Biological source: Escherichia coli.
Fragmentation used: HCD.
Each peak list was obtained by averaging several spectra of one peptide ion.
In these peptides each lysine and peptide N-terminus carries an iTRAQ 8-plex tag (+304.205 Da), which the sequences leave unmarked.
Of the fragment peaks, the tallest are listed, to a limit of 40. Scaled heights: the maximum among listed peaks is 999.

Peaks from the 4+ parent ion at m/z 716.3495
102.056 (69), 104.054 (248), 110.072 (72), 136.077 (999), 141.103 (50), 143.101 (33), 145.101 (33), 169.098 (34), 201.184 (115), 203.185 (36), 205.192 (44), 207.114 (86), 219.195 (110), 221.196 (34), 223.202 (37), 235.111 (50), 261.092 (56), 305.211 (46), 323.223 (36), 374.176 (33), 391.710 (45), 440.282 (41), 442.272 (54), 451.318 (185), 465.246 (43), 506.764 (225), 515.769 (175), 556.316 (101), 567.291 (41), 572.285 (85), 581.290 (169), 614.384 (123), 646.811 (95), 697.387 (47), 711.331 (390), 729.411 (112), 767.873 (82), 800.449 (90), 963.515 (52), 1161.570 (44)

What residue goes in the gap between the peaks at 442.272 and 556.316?
Measured gap 114.044 versus residue mass 114.043: a match to asparagine (N).

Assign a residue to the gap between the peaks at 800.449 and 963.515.
Observed 163.066, residue mass 163.063, matched to tyrosine (Y).

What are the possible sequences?
HNPEFTMMELYMAYADYK (almost certain, 99%)

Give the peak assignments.
imm E = 102.056, imm M = 104.054, imm H = 110.072, imm Y = 136.077, internal AY-CO = 207.114, internal AY = 235.111, internal ME = 261.092, whole tag = 305.211, internal PEF = 374.176, b4(2+) = 391.710, b1 = 442.272, y1 = 451.318, b5(2+) = 465.246, b6-H2O(2+) = 506.764, b6(2+) = 515.769, b2 = 556.316, b7-H2O(2+) = 572.285, b7(2+) = 581.290, y2 = 614.384, b8(2+) = 646.811, b9(2+) = 711.331, y3 = 729.411, b10(2+) = 767.873, y4 = 800.449, y5 = 963.515, b7 = 1161.570

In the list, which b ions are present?
b1, b2, b4, b5, b6, b7, b8, b9 and b10.